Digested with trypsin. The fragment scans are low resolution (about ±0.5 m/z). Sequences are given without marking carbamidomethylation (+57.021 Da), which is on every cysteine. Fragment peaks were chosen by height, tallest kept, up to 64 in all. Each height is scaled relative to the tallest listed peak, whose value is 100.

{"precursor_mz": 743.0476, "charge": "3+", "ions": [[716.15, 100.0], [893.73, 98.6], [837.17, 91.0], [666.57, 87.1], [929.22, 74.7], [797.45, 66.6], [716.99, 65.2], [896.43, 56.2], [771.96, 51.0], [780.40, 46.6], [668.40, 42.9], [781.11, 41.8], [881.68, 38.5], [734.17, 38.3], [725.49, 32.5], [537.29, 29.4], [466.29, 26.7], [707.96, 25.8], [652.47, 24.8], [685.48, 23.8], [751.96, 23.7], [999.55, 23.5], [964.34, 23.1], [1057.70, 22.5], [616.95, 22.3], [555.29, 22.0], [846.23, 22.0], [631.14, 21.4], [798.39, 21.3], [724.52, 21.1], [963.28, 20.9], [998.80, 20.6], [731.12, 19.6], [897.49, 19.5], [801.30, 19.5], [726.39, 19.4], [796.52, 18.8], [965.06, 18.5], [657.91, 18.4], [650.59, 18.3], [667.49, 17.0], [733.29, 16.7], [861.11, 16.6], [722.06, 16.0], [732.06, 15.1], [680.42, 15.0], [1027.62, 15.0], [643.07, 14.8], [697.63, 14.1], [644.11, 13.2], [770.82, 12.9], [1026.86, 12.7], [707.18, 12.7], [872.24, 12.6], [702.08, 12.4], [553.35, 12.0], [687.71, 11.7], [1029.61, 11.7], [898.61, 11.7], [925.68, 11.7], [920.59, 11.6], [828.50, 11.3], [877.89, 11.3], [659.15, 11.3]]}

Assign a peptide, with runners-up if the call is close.
LGEAALLQGNHQVVEMAYQR
Reliability: very strong
Other candidates: -

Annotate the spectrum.
716.15	b14++
893.73	y15++
837.17	y14++
666.57	b13++
929.22	y16++
797.45	y6
896.43	y7
780.40	y13++ or b15++
668.40	b7 or y5
881.68	b17++
537.29	y4
466.29	y3
1057.70	y19++
616.95	b12++
555.29	b6
846.23	b16++
798.39	y6 iso1
963.28	b18++
897.49	y7 iso1
796.52	b8

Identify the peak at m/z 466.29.
Peak m/z 466.29 -> y3: the last 3 residues (YQR), charge 1+.

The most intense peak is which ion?
Identity of m/z 716.15: b14++ - the first 14 residues (LGEAALLQGNHQVV), charge 2+.

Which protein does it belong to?
Coatomer subunit alpha (A0A8W8N1H7), residues 689 to 708 (not unique: other genes encoding it, 3).

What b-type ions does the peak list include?
b6, b8, b12, b13, b14, b16, b17 and b18.